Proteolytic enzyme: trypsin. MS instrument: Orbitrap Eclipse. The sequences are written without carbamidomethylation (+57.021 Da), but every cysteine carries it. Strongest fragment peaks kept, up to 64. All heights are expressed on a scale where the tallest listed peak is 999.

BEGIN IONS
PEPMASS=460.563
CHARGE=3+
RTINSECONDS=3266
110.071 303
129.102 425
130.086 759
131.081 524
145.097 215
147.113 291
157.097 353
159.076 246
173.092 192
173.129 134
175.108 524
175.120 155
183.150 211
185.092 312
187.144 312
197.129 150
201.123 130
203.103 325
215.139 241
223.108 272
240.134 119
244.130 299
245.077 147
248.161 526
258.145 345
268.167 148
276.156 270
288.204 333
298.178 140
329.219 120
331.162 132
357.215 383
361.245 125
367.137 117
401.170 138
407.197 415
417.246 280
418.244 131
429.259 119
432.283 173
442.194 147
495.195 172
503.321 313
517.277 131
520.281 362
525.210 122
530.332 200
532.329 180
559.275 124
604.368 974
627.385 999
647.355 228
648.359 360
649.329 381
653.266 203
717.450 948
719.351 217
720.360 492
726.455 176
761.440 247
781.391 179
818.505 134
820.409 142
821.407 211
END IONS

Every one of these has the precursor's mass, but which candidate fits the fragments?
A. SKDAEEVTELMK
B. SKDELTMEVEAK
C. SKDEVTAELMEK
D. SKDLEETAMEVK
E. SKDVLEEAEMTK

C: SKDEVTAELMEK.

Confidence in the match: 99%
Assigned peaks: y1-NH3 = 130.086 | y6 = 720.360 | y1-H2O = 129.102 | y3 = 407.197 | y5 = 649.329 | y4 = 520.281 | y2-H2O = 258.145 | y1 = 147.113 | y2 = 276.156 | y7 = 821.407 | b4-H2O = 442.194 | b3 = 331.162 | b5 = 559.275
Looks chimeric with: SADNHQVPIEIR, 3+, precursor 460.24. Ions: b2 = 159.076 | y1 = 175.120 | y2 = 288.204 | y3 = 417.246 | b5 = 525.210 | y4 = 530.332 | y5 = 627.385 | b6 = 653.266 | y6 = 726.455